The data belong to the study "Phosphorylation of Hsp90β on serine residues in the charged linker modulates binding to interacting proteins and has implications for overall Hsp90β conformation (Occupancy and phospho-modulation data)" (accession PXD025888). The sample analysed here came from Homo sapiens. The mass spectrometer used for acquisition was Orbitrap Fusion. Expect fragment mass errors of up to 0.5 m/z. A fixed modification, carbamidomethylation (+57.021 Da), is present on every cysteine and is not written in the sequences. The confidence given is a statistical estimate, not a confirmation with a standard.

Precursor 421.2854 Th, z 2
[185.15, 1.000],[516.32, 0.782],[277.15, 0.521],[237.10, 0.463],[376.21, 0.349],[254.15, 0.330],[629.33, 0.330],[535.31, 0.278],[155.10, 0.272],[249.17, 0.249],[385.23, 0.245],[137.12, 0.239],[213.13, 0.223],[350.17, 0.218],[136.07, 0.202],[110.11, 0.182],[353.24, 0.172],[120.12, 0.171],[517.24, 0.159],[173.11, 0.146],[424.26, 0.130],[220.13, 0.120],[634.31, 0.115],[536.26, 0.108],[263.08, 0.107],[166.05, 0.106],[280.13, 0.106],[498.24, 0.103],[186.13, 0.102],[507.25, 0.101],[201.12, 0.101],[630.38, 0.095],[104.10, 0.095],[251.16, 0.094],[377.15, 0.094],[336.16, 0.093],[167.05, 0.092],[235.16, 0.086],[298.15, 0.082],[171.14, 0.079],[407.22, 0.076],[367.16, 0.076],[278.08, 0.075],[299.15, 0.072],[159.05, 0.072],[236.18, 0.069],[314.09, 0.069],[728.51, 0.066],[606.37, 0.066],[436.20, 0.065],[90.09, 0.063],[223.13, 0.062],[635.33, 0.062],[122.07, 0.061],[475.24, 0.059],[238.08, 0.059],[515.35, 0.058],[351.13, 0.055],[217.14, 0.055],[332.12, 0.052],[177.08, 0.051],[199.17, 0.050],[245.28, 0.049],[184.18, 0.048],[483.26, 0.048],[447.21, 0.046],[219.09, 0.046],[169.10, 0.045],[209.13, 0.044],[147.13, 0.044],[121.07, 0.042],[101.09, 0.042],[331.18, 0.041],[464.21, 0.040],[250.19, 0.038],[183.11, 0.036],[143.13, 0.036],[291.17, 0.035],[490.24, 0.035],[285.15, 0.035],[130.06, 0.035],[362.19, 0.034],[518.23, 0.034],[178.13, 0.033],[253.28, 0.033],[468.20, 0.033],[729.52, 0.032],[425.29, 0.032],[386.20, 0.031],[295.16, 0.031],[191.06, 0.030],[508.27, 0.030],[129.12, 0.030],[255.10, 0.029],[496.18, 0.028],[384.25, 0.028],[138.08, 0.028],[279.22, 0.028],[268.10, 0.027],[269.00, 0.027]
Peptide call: LVLYVVK(+8.01), firm
Elemental formula: C36[13C]6H72N6[15N]2O9
Precursor mass error: -0.2 ppm
Observed mass: 840.556 Da
Assigned peaks: 136.07 -> Y immonium, 137.12 -> y1-H2O, 155.10 -> y1, 185.15 -> a2, 213.13 -> b2, 237.10 -> y2-NH3, 254.15 -> y2, 298.15 -> a3, 353.24 -> y3, 516.32 -> y4, 517.24 -> y4 iso1, 629.33 -> y5, 630.38 -> y5 iso1, 728.51 -> y6, 729.52 -> y6 iso1